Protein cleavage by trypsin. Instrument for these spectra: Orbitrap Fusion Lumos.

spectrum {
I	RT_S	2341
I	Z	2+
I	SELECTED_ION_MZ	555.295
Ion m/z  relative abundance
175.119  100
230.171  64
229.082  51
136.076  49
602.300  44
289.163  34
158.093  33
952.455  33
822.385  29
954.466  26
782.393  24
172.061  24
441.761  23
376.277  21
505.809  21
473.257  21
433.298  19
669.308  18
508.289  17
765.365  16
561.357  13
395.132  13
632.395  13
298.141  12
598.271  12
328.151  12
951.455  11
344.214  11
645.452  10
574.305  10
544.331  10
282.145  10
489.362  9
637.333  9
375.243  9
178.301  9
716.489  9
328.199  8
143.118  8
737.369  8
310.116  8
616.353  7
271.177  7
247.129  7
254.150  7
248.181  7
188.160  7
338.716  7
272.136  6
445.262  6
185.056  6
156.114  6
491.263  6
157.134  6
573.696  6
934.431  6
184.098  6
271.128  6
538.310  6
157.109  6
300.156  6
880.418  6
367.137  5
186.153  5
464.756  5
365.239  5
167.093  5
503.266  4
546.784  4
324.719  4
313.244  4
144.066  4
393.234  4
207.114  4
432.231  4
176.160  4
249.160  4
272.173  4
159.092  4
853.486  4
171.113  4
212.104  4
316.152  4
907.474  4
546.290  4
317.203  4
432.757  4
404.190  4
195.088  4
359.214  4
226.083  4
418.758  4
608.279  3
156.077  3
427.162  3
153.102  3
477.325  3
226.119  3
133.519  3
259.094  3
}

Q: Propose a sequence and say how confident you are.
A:
1. [TMT6plex]-NEEYGLR	near certain, 98%

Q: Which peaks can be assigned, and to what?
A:
y1	175.119
y4	508.289
y5	637.333
b1	344.214
b2	473.257
b3	602.300
b4	765.365
b5	822.385
y1-18	157.109
y1-17	158.093
y2-17	271.177
y3-17	328.199
y4-17	491.263
a2	445.262
a3	574.305
a4	737.369
precursor-18^2	546.290
precursor-17^2	546.784
imm Y	136.076
intact tag	230.171

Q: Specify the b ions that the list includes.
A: b1, b2, b3, b4 and b5.

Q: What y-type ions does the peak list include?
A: y1, y4 and y5.

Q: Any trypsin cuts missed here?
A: Zero.

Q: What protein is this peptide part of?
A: Tight junction protein 2 (Tjp2, Q9Z0U1), residues 296 to 302 (shared; other genes: 1).